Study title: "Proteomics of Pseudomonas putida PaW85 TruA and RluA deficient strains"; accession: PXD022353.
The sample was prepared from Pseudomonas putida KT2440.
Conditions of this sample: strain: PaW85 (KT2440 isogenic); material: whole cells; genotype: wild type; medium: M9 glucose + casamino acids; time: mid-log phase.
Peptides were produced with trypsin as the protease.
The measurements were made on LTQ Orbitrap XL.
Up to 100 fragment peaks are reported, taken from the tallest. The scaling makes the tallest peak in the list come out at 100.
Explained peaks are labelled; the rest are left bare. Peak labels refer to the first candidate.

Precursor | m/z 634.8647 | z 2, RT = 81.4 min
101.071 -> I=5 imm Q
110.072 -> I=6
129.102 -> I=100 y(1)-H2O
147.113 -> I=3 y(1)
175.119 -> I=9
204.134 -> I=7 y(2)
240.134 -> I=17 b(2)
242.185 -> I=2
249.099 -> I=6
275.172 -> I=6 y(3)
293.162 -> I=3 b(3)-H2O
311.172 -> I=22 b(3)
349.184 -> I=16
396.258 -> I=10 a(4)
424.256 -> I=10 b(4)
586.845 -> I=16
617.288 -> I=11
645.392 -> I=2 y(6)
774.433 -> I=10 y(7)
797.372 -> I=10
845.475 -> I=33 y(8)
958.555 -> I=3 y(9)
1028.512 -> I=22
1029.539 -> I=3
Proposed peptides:
* [-17.0265]-QKAIAEKIEAGK (0.99)
Modifications: cyclisation to pyroglutamate on the N-terminus; Formula: C56H97N15O18; Theoretical neutral mass: 1267.7136 Da; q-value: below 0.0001; Taxon: Pseudomonas putida; Precursor neutral mass: 1267.715 Da; Order not shown by the fragments: Q1-K2, K7-E9